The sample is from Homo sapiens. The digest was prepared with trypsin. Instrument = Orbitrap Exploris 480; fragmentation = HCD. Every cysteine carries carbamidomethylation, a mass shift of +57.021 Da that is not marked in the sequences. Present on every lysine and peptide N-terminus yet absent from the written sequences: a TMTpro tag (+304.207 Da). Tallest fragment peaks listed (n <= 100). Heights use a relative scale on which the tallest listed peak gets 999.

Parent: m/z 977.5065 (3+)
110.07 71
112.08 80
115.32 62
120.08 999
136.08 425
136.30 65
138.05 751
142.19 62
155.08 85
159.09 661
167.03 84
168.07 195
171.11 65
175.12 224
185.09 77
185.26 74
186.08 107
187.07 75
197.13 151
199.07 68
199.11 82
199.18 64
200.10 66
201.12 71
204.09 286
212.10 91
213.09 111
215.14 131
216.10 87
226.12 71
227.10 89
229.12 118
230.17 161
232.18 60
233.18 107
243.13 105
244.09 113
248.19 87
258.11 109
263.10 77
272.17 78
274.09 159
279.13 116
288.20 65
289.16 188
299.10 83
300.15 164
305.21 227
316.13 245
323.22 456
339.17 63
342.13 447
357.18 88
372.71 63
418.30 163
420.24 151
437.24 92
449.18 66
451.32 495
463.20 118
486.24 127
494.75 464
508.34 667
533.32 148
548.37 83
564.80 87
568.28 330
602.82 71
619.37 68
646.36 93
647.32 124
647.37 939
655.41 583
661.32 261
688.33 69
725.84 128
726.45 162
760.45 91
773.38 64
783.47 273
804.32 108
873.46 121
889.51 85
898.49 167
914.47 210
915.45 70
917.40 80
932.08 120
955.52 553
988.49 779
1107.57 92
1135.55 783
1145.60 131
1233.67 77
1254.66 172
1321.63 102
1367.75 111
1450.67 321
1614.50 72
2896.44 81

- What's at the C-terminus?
  Lysine, K.

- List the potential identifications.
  {"DLNPEDFWEIIGELGDGAFGK": 0.99}

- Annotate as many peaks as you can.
  451.32 (y(1)), 508.34 (y(2)), 655.41 (y(3)), 726.45 (y(4)), 783.47 (y(5)), 898.49 (y(6)), 955.52 (y(7)), 1254.66 (y(10)), 1367.75 (y(11)), 420.24 (b(1)), 533.32 (b(2)), 647.37 (b(3)), 873.46 (b(5)), 988.49 (b(6)), 1135.55 (b(7)), 1321.63 (b(8)), 1450.67 (b(9)), 619.37 (a(3)), 1107.57 (a(7)), 171.11 (internal IG), 187.07 (internal GE), 199.11 (internal PE-CO), 212.10 (internal NP), 215.14 (internal EI-CO), 227.10 (internal PE), 243.13 (internal EI), 244.09 (internal DGA), 263.10 (internal DF), 300.15 (internal IGE), 316.13 (internal WE), 342.13 (internal PED), 357.18 (internal GELG), 463.20 (internal FWE), 804.32 (internal PEDFWE), 120.08 (imm(F)), 159.09 (imm(W)), 305.21 (cleaved tag)

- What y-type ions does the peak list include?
  y1, y2, y3, y4, y5, y6, y7, y10 and y11.

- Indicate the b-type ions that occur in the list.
  b1, b2, b3, b5, b6, b7, b8 and b9.